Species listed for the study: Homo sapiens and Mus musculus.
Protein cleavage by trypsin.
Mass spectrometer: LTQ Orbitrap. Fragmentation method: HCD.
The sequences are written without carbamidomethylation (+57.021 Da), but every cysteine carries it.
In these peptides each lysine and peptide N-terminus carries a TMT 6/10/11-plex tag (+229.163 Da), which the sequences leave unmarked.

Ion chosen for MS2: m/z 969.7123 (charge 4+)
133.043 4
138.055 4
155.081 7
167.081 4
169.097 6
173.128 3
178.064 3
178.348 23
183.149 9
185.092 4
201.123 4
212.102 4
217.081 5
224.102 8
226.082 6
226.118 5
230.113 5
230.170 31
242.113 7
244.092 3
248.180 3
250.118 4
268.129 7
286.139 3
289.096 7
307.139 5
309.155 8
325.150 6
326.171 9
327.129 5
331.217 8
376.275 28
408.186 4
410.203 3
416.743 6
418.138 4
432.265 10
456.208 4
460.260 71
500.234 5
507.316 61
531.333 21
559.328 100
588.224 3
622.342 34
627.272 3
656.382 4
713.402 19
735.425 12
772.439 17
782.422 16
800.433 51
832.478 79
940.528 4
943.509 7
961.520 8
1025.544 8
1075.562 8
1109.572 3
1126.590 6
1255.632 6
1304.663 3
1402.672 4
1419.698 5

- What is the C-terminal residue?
  K = lysine.

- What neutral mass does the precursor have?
  Neutral mass = 4 × (m/z − 1.00728) = 3874.820 Da.

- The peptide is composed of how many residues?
  Its length is 33 residues.

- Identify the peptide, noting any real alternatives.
  TEVPGSPAGTEGNCQEATGPSTVDTQNEPLDMK
How sure: 99%

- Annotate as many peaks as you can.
  133.043 imm. C(cam)
155.081 internal PG
167.081 internal SP-H2O
169.097 internal PA
173.128 internal TV-CO
185.092 internal SP
201.123 internal TV
212.102 internal TQ-H2O
217.081 internal DT
224.102 internal PGS-H2O
226.082 internal NE-H2O
226.118 internal PAG
230.113 internal TQ
230.170 tag ion
242.113 internal PGS
244.092 internal NE
268.129 internal PST-H2O
286.139 internal PST
289.096 internal CQ
326.171 internal EVP
331.217 b1
376.275 y1
410.203 internal PGSPA
416.743 y5++
418.138 internal CQE
432.265 a2
456.208 internal PAGTE
460.260 b2
500.234 internal PSTVD
507.316 y2
531.333 a3
559.328 b3
622.342 y3
656.382 b4
713.402 b5
735.425 y4
772.439 a6
782.422 b6-H2O
800.433 b6
832.478 y5
943.509 y6-H2O
961.520 y6
1025.544 b9
1075.562 y7
1126.590 b10
1255.632 b11
1304.663 y9
1402.672 y10-NH3
1419.698 y10